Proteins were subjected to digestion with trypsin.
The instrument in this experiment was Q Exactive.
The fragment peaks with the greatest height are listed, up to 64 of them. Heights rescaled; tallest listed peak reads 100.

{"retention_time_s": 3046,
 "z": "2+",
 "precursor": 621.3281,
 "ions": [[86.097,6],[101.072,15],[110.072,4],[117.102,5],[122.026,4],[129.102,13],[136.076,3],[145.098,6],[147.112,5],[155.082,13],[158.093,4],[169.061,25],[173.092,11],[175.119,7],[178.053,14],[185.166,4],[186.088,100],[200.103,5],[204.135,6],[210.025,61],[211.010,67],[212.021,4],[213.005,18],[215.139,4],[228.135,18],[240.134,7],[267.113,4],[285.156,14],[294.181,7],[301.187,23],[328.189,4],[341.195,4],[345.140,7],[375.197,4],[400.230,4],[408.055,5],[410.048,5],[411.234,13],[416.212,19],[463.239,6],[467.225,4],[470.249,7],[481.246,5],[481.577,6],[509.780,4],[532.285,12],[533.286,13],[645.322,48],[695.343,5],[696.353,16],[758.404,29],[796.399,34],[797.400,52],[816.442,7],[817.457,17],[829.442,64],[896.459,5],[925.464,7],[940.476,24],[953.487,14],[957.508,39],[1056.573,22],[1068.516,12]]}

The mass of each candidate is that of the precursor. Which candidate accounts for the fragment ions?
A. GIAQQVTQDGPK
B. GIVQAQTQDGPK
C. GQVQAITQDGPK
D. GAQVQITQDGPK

Select C (GQVQAITQDGPK). Matching b and y ions: 4 for A, 4 for B, 10 for C and 5 for D.

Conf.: 99%
Annotated peaks: [(147.112, "y1"), (301.187, "y3"), (416.212, "y4"), (645.322, "y6"), (758.404, "y7"), (829.442, "y8"), (957.508, "y9"), (1056.573, "y10"), (186.088, "b2"), (285.156, "b3"), (129.102, "y1-H2O"), (940.476, "y9-NH3"), (470.249, "y9-H2O++"), (169.061, "b2-NH3"), (467.225, "b5-NH3"), (158.093, "a2"), (155.082, "GP internal"), (200.103, "QA internal"), (215.139, "IT internal"), (228.135, "QV internal"), (345.140, "TQD internal"), (86.097, "imm L/I"), (101.072, "imm Q")]